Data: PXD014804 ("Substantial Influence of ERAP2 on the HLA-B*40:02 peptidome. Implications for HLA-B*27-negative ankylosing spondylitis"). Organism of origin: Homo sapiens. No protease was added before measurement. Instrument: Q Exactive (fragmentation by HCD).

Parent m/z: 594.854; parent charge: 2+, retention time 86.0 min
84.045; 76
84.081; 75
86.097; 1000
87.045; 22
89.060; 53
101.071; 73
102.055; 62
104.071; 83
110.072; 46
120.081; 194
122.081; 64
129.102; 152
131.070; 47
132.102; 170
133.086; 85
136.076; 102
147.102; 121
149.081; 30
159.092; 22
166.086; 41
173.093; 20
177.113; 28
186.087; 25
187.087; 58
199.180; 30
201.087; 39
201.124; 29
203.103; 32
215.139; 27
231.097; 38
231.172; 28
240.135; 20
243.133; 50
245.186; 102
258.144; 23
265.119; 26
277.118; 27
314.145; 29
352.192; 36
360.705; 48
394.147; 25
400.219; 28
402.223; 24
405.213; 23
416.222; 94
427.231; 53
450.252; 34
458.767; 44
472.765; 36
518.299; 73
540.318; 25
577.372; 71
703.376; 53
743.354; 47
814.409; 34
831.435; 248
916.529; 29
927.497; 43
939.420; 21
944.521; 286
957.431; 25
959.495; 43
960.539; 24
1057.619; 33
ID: KEFIGQQLIL
Reliability: 99%
Next best: none
Modifications: none
Intensity explained: 62%
Bond coverage: 7 of 9
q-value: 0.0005
Protein: Condensin complex subunit 3 (NCAPG, Q9BPX3)
Species: Homo sapiens
Neutral mass: 1187.693 Da
Residues whose order the peaks leave open: K1-E2, G5-Q6
Labelled peaks: [(84.045, "imm(E-H2O)"), (84.081, "imm(K-NH3)"), (86.097, "imm(L/I)"), (101.071, "imm(Q)"), (102.055, "imm(E)"), (120.081, "imm(F)"), (132.102, "y1"), (186.087, "int. GQ"), (240.135, "b2-H2O"), (245.186, "y2"), (258.144, "b2"), (277.118, "int. EF"), (314.145, "int. GQQ"), (352.192, "b6^2+"), (405.213, "b3"), (416.222, "b7^2+"), (427.231, "int. IGQQ"), (472.765, "b8^2+"), (518.299, "b4"), (703.376, "b6"), (814.409, "b7-NH3"), (831.435, "b7"), (916.529, "a8"), (927.497, "b8-NH3"), (944.521, "b8")]